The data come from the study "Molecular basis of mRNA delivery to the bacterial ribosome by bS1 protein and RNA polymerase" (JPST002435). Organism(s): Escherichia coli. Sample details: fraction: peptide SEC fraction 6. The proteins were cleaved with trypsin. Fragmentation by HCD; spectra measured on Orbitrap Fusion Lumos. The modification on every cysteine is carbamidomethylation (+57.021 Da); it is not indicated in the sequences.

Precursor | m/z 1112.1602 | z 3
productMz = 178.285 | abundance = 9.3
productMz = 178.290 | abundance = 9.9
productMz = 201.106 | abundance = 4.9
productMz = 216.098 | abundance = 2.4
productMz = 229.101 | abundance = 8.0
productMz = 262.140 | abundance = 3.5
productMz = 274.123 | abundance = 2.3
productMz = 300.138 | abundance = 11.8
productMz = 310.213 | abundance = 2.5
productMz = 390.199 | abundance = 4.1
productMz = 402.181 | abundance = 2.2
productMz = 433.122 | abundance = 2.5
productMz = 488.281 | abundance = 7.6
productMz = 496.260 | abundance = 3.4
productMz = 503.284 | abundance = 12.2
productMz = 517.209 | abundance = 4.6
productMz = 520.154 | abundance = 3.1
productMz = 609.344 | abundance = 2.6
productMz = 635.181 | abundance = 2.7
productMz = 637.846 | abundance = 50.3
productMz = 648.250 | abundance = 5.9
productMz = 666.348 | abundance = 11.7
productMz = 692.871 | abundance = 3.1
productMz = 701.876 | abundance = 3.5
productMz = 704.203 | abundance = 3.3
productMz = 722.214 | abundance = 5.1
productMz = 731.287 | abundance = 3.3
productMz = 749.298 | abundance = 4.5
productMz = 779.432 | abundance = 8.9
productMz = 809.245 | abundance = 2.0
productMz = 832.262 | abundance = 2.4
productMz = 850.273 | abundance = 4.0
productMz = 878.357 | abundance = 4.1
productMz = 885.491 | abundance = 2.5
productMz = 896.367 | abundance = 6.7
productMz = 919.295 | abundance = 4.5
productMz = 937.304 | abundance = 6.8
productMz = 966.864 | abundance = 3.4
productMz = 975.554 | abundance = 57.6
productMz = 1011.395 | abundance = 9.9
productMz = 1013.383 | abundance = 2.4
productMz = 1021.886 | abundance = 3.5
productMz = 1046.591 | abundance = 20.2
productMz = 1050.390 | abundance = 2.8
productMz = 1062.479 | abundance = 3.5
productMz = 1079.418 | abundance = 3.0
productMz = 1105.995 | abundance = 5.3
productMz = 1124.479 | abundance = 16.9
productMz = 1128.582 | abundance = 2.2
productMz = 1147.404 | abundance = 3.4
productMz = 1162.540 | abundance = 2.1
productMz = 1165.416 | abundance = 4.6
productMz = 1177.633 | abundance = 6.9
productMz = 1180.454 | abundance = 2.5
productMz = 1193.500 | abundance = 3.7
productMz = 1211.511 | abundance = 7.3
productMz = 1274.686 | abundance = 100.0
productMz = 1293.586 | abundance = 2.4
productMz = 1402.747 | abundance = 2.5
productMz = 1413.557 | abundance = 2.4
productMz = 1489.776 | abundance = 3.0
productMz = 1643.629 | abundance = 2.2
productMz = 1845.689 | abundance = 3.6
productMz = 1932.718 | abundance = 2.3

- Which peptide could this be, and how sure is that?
  MAAQDMTFDLSSDDDSDSQPMAPVLYLQDK [99%]

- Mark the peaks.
  262.14 -> y2, 390.20 -> y3, 503.28 -> y4, 666.35 -> y5, 779.43 -> y6, 975.55 -> y8, 488.28 -> y8++, 1046.59 -> y9, 1177.63 -> y10, 1274.69 -> y11, 637.85 -> y11++, 1402.75 -> y12, 701.88 -> y12++, 1489.78 -> y13, 1062.48 -> y19++, 1106.00 -> y20++, 1162.54 -> y21++, 1293.59 -> y23++, 274.12 -> b3, 402.18 -> b4, 517.21 -> b5, 648.25 -> b6, 749.30 -> b7, 896.37 -> b8, 1011.40 -> b9, 1124.48 -> b10, 1211.51 -> b11, 1643.63 -> b15, 1845.69 -> b17, 1932.72 -> b18, 692.87 -> y12-H2O++, 731.29 -> b7-H2O, 878.36 -> b8-H2O, 1193.50 -> b11-H2O, 201.11 -> internal PM-CO, 216.10 -> internal SQ, 229.10 -> internal PM, 300.14 -> internal PMA, 310.21 -> internal PVL, 433.12 -> internal SDDD, 496.26 -> internal PMAPV, 609.34 -> internal PMAPVL

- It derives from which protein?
  RNA polymerase sigma factor RpoH (rpoH, P0AGB5), residues 175 to 204.

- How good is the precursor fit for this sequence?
  Compared with the calculated m/z (1112.1527), the error amounts to +6.7 ppm.